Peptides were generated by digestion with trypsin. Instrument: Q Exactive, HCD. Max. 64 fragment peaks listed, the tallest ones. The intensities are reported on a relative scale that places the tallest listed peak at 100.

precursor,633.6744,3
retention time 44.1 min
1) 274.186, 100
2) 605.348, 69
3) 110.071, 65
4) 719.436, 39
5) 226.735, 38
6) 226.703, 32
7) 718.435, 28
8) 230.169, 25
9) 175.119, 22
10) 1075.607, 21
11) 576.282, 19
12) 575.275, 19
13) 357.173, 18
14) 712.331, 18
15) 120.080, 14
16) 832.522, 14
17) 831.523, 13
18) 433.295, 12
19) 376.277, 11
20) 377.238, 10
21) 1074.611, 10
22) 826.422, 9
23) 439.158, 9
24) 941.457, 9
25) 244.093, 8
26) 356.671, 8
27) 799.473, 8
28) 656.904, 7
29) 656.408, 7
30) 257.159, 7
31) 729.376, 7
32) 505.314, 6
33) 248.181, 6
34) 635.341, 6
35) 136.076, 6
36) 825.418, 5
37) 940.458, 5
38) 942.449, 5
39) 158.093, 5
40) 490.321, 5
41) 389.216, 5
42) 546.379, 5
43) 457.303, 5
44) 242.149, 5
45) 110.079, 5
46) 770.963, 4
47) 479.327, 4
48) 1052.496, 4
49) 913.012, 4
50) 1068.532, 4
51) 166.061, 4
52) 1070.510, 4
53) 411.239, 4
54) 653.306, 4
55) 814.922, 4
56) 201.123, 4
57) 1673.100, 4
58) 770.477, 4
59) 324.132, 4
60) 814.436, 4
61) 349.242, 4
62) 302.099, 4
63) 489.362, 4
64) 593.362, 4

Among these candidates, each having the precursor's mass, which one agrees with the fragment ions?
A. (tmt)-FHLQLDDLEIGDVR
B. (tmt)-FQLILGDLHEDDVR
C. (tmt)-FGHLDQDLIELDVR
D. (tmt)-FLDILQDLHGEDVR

Option D, (tmt)-FLDILQDLHGEDVR.

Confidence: 0.99
Fragment annotation: 110.071 (imm H); 120.080 (imm F); 158.093 (y1-NH3); 175.119 (y1); 230.169 (intact tag); 242.149 (internal LQ); 244.093 (internal QD); 257.159 (y2-NH3); 274.186 (y2); 302.099 (internal GED); 324.132 (internal HGE); 349.242 (a1); 356.671 (y6(2+)); 357.173 (internal LQD); 377.238 (b1); 389.216 (y3); 439.158 (internal HGED); 490.321 (b2); 575.275 (y5); 605.348 (b3); 712.331 (y6); 718.435 (b4); 825.418 (y7); 831.523 (b5); 940.458 (y8); 1074.611 (b7)